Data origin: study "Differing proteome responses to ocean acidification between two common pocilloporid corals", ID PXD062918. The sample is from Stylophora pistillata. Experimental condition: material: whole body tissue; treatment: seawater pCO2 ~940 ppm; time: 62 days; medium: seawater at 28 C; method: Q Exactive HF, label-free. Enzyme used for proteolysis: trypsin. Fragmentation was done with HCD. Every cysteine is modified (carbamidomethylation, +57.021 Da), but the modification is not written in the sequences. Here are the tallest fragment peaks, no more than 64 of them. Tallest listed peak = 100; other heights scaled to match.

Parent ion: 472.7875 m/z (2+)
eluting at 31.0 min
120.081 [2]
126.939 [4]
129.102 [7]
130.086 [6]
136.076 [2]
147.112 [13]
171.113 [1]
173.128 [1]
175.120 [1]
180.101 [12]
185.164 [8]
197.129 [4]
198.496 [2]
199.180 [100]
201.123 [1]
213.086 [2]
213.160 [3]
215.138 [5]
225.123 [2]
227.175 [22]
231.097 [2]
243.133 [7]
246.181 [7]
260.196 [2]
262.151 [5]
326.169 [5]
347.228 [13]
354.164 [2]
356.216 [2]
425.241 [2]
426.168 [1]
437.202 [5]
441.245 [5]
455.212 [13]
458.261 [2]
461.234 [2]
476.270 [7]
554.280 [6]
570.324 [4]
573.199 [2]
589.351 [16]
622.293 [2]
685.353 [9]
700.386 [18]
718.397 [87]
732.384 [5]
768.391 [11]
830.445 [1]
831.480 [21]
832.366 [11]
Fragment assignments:
129.10 y1-H2O
130.09 y1-NH3
147.11 y1
173.13 internal TV-CO
199.18 a2
201.12 internal TV
213.09 internal ET-H2O
215.14 internal IE-CO
225.12 internal IE-H2O
227.18 b2
231.10 internal ET
243.13 internal IE
246.18 y2
347.23 y3
356.22 b3
458.26 y4-H2O
476.27 y4
589.35 y5
700.39 y6-H2O
718.40 y6
831.48 y7
Rank 1: LIELETVK (confidence 0.99)
PTMs: none
Calculated mass: 943.5590 Da
Mass error: +1.5 ppm
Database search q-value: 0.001
Protein: NADH dehydrogenase [ubiquinone] 1 beta subcomplex subunit 10 (AWC38_SpisGene9446, A0A2B4S948)
Order not fixed by the main ion series: none